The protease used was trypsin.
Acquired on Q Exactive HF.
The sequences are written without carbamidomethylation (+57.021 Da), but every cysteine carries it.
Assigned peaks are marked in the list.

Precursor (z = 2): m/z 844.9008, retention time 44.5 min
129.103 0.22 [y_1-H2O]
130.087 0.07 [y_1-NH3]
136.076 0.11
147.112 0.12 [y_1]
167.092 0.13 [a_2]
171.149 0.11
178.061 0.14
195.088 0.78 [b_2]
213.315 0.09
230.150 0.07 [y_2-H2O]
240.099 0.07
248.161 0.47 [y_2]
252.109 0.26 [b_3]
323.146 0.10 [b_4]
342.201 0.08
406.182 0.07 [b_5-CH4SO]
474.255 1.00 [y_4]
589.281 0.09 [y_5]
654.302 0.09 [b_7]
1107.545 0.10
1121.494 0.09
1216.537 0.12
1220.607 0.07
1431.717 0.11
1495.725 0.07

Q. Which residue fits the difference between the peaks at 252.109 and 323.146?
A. The residue mass of alanine (A) is 71.037, which matches the gap of 71.037.

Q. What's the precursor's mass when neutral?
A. The expression (m/z − 1.00728) × 2 evaluates to 1687.787 Da.

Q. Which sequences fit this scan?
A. GHGAM[Oxidation]IAAEFVDPETK
Conf.: 99%

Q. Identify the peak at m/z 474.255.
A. m/z 474.255 represents y_4, namely the last 4 residues (PETK), charge 1+.